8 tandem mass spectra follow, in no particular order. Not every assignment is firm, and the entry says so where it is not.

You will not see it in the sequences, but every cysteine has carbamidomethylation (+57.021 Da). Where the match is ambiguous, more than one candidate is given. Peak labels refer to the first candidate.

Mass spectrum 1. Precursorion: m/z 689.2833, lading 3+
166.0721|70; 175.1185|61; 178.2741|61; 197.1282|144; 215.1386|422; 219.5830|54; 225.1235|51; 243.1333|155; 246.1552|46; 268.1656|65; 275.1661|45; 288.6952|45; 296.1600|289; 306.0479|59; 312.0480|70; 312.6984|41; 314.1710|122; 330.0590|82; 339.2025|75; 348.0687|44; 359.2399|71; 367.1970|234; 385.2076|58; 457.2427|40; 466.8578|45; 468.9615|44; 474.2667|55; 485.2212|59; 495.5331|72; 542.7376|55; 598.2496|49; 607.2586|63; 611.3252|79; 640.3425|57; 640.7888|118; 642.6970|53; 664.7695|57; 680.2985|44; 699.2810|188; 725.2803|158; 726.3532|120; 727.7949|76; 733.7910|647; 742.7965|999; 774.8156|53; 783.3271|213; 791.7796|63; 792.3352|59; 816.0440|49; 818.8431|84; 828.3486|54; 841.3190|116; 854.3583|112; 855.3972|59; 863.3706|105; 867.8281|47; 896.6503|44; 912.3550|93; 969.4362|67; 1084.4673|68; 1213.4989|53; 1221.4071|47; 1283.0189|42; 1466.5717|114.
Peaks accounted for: 175.1185 y1 +R, 246.1552 y2 +A, 359.2399 y3 +I, 474.2667 y4 +D, 611.3252 y5 +H, 726.3532 y6 +D, 855.3972 y7 +E, 969.4362 y8 +N, 485.2212 y8²⁺, 1084.4673 y9 +D, 542.7376 y9²⁺, 1213.4989 y10 +E, 607.2586 y10²⁺, 664.7695 y11²⁺ +D, 791.7796 y13²⁺ +SS[Phospho], 841.3190 y14²⁺ +V, 912.3550 y16²⁺ +AA, 243.1333 b2 +EL, 314.1710 b3 +A, 385.2076 b4 +A, 457.2427 y4-NH3, 598.2496 y10-H2O²⁺, 699.2810 y12-H3PO4²⁺, 742.7965 y13-H3PO4²⁺, 792.3352 y14-H3PO4²⁺, 867.8281 y15-H2O²⁺, 863.3706 y16-H3PO4²⁺, 225.1235 b2-H2O, 296.1600 b3-H2O, 367.1970 b4-H2O, 215.1386 a2
Candidates:
1. ELAAVSS[Phospho]DEDNEDHDIAR [probable, 90%]
2. ELAAVS[Phospho]SDEDNEDHDIAR [outside chance, 5%]
Too few site-determining ions to place the modification firmly.
Observed mass: 2064.828 Da

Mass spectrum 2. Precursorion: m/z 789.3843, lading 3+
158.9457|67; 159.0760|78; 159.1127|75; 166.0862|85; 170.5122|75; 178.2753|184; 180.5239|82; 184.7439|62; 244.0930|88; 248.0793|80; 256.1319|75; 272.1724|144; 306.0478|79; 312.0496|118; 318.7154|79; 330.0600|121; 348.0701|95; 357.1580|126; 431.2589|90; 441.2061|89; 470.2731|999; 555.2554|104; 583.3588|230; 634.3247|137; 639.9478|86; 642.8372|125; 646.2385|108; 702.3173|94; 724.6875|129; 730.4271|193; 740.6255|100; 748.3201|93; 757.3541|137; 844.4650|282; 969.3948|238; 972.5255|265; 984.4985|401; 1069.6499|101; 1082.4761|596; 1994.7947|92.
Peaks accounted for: none
Candidates: none found
Observed mass: 2365.131 Da

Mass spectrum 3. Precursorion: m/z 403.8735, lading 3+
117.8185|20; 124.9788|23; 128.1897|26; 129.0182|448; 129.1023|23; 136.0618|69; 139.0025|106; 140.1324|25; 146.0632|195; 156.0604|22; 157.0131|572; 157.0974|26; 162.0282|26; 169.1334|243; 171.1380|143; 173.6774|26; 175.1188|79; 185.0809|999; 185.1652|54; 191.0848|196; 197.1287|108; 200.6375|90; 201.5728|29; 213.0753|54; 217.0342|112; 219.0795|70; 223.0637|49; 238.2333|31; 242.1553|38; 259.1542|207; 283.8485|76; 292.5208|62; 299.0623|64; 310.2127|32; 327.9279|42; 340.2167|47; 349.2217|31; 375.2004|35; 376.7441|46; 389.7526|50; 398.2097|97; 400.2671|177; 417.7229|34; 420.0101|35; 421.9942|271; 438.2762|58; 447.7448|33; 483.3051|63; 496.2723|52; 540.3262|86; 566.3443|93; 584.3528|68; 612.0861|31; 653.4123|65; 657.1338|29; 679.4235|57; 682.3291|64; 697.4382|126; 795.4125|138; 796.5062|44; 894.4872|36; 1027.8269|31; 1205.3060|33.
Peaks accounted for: 175.1188 y1 +R, 400.2671 y3 +PK, 200.6375 y3²⁺, 682.3291 y5 +TT[Phospho], 795.4125 y6 +L, 398.2097 y6²⁺, 894.4872 y7 +V, 447.7448 y7²⁺, 496.2723 y8²⁺ +P, 219.0795 b2 +MS, 483.3051 y4-H3PO4, 242.1553 y4-H3PO4²⁺, 584.3528 y5-H3PO4, 697.4382 y6-H3PO4, 349.2217 y6-H3PO4²⁺, 796.5062 y7-H3PO4, 191.0848 a2, 310.2127 int. PVL
Candidates:
1. MSPVLTT[Phospho]PKR [secure, 98%]
Observed mass: 1208.599 Da

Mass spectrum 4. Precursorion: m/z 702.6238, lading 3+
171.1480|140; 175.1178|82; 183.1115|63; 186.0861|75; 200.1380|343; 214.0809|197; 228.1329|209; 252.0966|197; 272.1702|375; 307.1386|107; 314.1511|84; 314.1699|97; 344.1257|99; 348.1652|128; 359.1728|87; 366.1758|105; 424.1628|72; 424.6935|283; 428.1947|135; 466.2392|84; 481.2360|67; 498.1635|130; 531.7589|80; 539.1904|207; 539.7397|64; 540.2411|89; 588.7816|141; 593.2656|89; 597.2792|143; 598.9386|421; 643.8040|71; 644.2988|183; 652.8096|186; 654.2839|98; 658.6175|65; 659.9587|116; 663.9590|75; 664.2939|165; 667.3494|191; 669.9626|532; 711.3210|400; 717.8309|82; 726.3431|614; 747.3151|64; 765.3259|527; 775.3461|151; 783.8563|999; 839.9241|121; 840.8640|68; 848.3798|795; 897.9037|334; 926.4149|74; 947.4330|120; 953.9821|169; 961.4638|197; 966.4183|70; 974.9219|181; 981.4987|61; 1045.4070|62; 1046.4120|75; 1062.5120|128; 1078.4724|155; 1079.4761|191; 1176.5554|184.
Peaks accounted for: 175.1178 y1 +R, 466.2392 y3 +QY, 597.2792 y4 +M, 711.3210 y5 +N, 848.3798 y6 +H, 424.6935 y6²⁺, 961.4638 y7 +I, 481.2360 y7²⁺, 1062.5120 y8 +T, 531.7589 y8²⁺, 1176.5554 y9 +N, 588.7816 y9²⁺, 652.8096 y10²⁺ +Q, 726.3431 y11²⁺ +F, 783.8563 y12²⁺ +D, 897.9037 y14²⁺ +PM, 598.9386 y14³⁺, 926.4149 y15²⁺ +G, 643.8040 y10-H2O²⁺, 644.2988 y10-NH3²⁺, 717.8309 y11-NH3²⁺, 775.3461 y12-NH3²⁺, 840.8640 y13-NH3²⁺, 214.0809 b3-H3PO4, 669.9626 parent-H3PO4³⁺, 344.1257 int. PMD
Candidates:
1. S[Phospho]SGPMDFQNTIHNMQYR [uncertain, 60%]
2. SS[Phospho]GPMDFQNTIHNMQYR [outside chance, 35%]
Too few site-determining ions to place the modification firmly.
Observed mass: 2104.850 Da

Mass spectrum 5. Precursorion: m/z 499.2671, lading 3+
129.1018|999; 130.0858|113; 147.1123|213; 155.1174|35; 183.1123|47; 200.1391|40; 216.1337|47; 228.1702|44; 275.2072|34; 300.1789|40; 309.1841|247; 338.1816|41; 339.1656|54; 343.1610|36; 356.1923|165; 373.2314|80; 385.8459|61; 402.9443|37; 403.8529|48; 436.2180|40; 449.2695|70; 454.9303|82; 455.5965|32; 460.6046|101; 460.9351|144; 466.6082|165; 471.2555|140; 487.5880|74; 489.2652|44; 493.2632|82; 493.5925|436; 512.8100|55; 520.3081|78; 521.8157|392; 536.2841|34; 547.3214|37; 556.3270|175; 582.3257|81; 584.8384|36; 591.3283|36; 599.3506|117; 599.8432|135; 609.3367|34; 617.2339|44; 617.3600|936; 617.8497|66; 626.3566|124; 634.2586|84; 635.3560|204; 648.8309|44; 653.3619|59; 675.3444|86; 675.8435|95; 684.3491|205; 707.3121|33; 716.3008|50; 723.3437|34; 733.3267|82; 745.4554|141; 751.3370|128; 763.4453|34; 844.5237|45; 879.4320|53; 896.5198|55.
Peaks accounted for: 147.1123 y1 +K, 275.2072 y2 +K, 449.2695 y4 +SS, 520.3081 y5 +A, 617.3600 y6 +P, 309.1841 y6²⁺, 745.4554 y7 +K, 373.2314 y7²⁺, 844.5237 y8 +V, 521.8157 y10²⁺ +PT, 648.8309 y12²⁺ +SS[Phospho], 684.3491 y13²⁺ +A, 200.1391 b2 +KA, 751.3370 b7, 879.4320 b8 +K, 675.3444 b13²⁺, 129.1018 y1-H2O, 130.0858 y1-NH3, 216.1337 y4-H2O²⁺, 599.3506 y6-H2O, 300.1789 y6-H2O²⁺, 512.8100 y10-H2O²⁺, 556.3270 y11-H3PO4²⁺, 599.8432 y12-H3PO4²⁺, 635.3560 y13-H3PO4²⁺, 183.1123 b2-NH3, 356.1923 b4-H3PO4, 634.2586 b6-H2O, 653.3619 b7-H3PO4, 733.3267 b7-H2O, 626.3566 b13-H3PO4²⁺, 723.3437 a7, 466.6082 parent-H3PO4³⁺, 493.2632 parent-H2O³⁺, 493.5925 parent-NH3³⁺, 228.1702 int. VK, 343.1610 int. PASS, 471.2555 int. PASSK, 675.8435 b13²⁺ iso1
Candidates:
1. KASS[Phospho]PTVKPASSKK [probable, 90%]
2. KAS[Phospho]SPTVKPASSKK [outside chance, 5%]
Too few site-determining ions to place the modification firmly.
Observed mass: 1494.779 Da

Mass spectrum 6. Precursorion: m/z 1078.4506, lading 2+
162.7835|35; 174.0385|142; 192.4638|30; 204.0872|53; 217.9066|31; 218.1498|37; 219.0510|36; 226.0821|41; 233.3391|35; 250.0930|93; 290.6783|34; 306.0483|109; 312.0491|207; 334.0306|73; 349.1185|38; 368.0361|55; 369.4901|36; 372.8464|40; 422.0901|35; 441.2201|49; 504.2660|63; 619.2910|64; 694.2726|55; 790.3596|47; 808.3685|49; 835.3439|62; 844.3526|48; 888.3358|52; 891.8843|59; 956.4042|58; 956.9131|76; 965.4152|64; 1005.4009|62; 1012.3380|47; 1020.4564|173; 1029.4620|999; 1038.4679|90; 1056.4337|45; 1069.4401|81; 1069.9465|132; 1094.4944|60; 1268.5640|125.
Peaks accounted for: none
Candidates: no confident match
Observed mass: 2154.887 Da

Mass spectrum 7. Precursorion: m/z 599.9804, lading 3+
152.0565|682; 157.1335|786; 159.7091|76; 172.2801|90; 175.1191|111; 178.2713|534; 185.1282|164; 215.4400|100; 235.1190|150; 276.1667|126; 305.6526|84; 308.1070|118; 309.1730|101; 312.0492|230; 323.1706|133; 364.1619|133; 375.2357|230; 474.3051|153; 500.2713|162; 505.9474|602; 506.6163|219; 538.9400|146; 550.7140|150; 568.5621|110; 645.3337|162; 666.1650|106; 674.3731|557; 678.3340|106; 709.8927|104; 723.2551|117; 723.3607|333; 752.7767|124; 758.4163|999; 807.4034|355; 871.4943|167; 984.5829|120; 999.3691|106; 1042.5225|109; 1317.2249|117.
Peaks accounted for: 175.1191 y1 +R, 276.1667 y2 +T, 375.2357 y3 +V, 474.3051 y4 +V, 723.3607 y12²⁺, 807.4034 y14²⁺ +PA, 185.1282 b2 +AI, 758.4163 y7-H3PO4, 871.4943 y8-H3PO4, 984.5829 y9-H3PO4, 674.3731 y12-H3PO4²⁺, 709.8927 y13-H3PO4²⁺, 157.1335 a2, 235.1190 int. PH, 364.1619 int. PHE, 645.3337 int. PAPHEI
Candidates:
1. AIPAPHEILTS[Phospho]NVVTR [favoured, 75%]
2. AIPAPHEILT[Phospho]SNVVTR [outside chance, 25%]
Too few site-determining ions to place the modification firmly.
Observed mass: 1796.919 Da

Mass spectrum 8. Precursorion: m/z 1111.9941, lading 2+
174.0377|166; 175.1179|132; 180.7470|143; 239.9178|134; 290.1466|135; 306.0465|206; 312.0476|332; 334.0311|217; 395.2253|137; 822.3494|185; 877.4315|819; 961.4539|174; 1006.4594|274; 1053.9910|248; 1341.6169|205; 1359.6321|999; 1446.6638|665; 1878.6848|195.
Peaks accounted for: none
Candidates: no confident match
Observed mass: 2221.974 Da

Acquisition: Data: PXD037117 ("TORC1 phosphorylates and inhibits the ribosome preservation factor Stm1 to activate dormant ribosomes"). Organisms in this study: Saccharomyces cerevisiae and Homo sapiens. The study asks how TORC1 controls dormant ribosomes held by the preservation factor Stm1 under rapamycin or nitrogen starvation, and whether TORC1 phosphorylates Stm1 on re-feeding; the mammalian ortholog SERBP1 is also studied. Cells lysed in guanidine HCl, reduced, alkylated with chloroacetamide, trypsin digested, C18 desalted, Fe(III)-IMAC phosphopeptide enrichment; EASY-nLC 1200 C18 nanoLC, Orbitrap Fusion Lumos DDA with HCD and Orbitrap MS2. Instrument | Orbitrap Fusion Lumos.